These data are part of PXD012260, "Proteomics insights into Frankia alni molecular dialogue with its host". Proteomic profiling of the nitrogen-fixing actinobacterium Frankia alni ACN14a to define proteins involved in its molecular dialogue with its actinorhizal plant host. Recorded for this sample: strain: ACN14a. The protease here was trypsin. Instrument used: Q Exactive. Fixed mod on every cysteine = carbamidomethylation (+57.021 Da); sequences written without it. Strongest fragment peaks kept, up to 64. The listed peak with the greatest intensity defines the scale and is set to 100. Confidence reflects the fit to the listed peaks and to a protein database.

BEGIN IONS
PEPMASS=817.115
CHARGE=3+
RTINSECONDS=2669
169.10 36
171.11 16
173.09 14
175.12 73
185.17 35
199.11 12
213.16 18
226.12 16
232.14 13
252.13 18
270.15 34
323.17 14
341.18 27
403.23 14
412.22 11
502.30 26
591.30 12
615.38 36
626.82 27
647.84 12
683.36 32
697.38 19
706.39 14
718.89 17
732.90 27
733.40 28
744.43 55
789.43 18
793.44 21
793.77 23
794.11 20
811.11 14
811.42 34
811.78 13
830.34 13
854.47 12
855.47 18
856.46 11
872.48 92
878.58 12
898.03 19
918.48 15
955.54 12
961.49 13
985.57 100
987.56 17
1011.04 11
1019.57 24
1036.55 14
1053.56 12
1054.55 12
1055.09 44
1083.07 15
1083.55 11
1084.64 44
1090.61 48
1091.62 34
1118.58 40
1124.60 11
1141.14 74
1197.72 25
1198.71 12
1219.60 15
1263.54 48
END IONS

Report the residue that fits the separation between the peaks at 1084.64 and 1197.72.
A gap of 113.08 fits leucine or isoleucine (L/I), residue mass 113.08.

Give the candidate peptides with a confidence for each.
1. APTAAQDRPKTDIVIQEIVIDR (99%)

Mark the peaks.
985.57 y8 | 872.48 y7 | 1141.14 y20^2 | 175.12 y1 | 744.43 y6 | 1090.61 y19^2 | 1055.09 y18^2 | 1084.64 y9 | 169.10 b2 | 615.38 y5 | 185.17 int IV-CO | 270.15 b3 | 683.36 b13^2 | 733.40 b14^2 M+1 | 732.90 b14^2 | 626.82 b12^2 | 341.18 b4 | 1197.72 y10 | 1019.57 y17^2 | 793.44 y21^3 | 898.03 y15^2 | 213.16 int IV | 789.43 b15^2 | 252.13 b3-H2O | 171.11 int PT-CO | 173.09 int TA | 1036.55 b10 | 323.17 b4-H2O | 811.11 prec-H2O^3 | 403.23 y3 | 199.11 int PT | 955.54 y16^2 | 412.22 b5